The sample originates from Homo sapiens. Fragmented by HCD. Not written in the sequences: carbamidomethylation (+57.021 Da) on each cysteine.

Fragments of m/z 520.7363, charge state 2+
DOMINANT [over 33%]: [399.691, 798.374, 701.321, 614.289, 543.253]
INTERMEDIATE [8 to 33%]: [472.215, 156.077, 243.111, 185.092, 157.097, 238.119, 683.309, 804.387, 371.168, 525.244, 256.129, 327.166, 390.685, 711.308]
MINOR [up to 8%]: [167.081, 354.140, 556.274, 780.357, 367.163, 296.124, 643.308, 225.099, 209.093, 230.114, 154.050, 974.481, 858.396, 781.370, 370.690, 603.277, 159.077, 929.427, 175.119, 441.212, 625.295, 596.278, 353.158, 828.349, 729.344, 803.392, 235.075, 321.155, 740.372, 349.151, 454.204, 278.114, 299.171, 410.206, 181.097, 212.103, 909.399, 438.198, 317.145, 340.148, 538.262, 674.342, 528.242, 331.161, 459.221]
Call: [+42.0106]-AEPSAATQSH
Assignment confidence: high
PTMs: acetylation on the N-terminus; Chemical formula: C42H65N13O18; Intensity explained: 71%; Protein match: Reticulon-3 (RTN3, O95197); Protein positions: 2-11; Measured neutral mass: 1039.458 Da
Explained peaks: y1 (156.08), int PS-CO (157.10), int SA (159.08), int PS-H2O (167.08), int PS (185.09), int TQ-H2O (212.10), y2-H2O (225.10), int TQ (230.11), int PSA-H2O (238.12), y2 (243.11), int PSA (256.13), int TQS (317.15), int PSAA (327.17), int SAAT (331.16), b3 (340.15), y3-H2O (353.16), y3-NH3 (354.14), y3 (371.17), y8-H2O^2 (390.69), y8^2 (399.69), y4-H2O (454.20), y4 (472.22), y5-H2O (525.24), y5 (543.25), int PSAATQ (556.27), y6-H2O (596.28), y6 (614.29), y7-H2O (683.31), y7 (701.32), b8-H2O (780.36), y9-H2O (909.40)